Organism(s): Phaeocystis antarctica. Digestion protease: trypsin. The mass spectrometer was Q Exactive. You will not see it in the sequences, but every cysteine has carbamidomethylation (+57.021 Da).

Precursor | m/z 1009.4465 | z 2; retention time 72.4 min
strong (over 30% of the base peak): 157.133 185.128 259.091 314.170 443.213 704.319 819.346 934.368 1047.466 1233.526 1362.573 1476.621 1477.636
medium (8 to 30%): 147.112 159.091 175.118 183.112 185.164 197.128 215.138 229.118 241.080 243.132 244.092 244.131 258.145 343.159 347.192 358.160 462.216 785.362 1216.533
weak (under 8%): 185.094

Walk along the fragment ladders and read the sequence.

The precursor, m/z 1009.4465 with charge state 2+, has neutral mass 2016.878 Da.

The y-ion series, read from the C-terminus, with a start of 19.018 (water plus a proton):
y1 147.112: +128.094 = K
y3 347.192: +200.080 = a gap that fits A + E (order open)
y4 462.216: +115.024 = D
y6 704.319: +242.103 = a gap that fits N + Q (order open)
y7 819.346: +115.027 = D
y8 934.368: +115.022 = D
y9 1047.466: +113.098 = L/I
y10 1233.526: +186.060 = W
y11 1362.573: +129.047 = E
y12 1476.621: +114.048 = N
Step from the last y ion to MH+: 541.26 = a gap, not read here

For the b series, read from the N-terminus and start from a proton (1.007):
b2 185.128: +184.121 = a gap that fits A + L/I (order open)
b3 314.170: +129.042 = E
b4 443.213: +129.043 = E
b? 785.362: +342.149 = a gap, not read here

b 443.213 plus y 1476.621 differs from the neutral mass plus two protons by 99.06 = V

These steps get as far as [gap 184.121]EEVNEWLDD[gap 242.103]D[gap 200.080]K, leaving the gaps open. Each L may be isoleucine.

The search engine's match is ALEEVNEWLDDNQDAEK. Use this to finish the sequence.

184.121 = AL (calculated 184.121)
242.103 = NQ (calculated 242.102)
200.080 = AE (calculated 200.080)
The whole peptide comes to 2016.891 Da, against 2016.878 measured.

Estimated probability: 90%
Explained peaks: 147.11 is y1, 347.19 is y3, 462.22 is y4, 704.32 is y6, 819.35 is y7, 934.37 is y8, 1047.47 is y9, 1233.53 is y10, 1362.57 is y11, 1476.62 is y12, 185.13 is b2, 314.17 is b3, 443.21 is b4, 785.36 is b7, 258.15 is y2-H2O, 157.13 is a2, 215.14 is int LE-CO, 229.12 is int EV, 241.08 is int EE-H2O, 243.13 is int LE, 244.09 is int NE, 259.09 is int EE, 343.16 is int EVN, 358.16 is int EEV, 159.09 is imm(W), 1477.64 is y12 isotope